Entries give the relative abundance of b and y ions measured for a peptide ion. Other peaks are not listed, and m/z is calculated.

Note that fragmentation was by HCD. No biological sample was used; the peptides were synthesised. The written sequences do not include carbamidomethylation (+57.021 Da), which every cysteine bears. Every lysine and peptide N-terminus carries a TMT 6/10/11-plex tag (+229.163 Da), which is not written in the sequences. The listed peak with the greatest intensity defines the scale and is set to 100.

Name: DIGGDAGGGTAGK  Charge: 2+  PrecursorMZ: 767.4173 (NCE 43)
345.197	100	b1
376.276	15	y1
433.297	28	y2
458.281	18	b2
504.334	17	y3
515.303	14	b3
572.324	7	b4
605.382	8	y4
662.403	7	y5
687.351	58	b5
719.425	8	y6
758.388	11	b6
776.446	13	y7
815.410	8	b7
847.484	22	y8
872.431	7	b8
929.453	8	b9
962.510	3	y9
1019.532	4	y10
1030.500	6	b10
1076.553	10	y11
1101.537	3	b11
1158.559	2	b12
1189.637	6	y12

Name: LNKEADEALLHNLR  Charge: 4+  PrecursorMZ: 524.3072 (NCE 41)
175.119	14	y1
270.156	23	y4^2+
288.203	7	y2
326.698	4	y5^2+
343.254	5	b1
402.246	27	y3
407.781	13	b3^2+
457.297	3	b2
472.302	21	b4^2+
507.821	11	b5^2+
539.305	51	y4
565.335	100	b6^2+
629.856	92	b7^2+
652.389	32	y5
665.374	50	b8^2+
721.916	10	b9^2+
765.473	9	y6
778.458	1	b10^2+
836.510	4	y7
965.553	1	y8
1080.580	1	y9
1258.704	1	b7

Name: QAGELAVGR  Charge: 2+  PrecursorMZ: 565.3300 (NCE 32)
175.119	59	y1
232.140	7	y2
331.209	8	y3
358.229	38	b1
429.266	20	b2
515.330	36	y5
615.330	61	b4
701.394	35	y7
728.414	66	b5
772.431	74	y8
799.451	100	b6
898.520	42	b7
955.541	40	b8

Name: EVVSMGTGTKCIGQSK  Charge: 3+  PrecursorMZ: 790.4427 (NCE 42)
359.213	100	b1
376.276	24	y1
458.281	60	b2
463.308	21	y2
557.350	36	b3
591.366	6	y3
644.382	24	b4
648.388	32	y4
718.918	2	y9^2+
724.913	2	b10^2+
761.472	11	y5
775.422	5	b5
797.953	3	y11^2+
804.928	2	b11^2+
832.444	6	b6
861.470	2	b12^2+
906.989	3	y13^2+
921.503	10	y6
933.491	3	b7
990.513	2	b8
1091.560	3	b9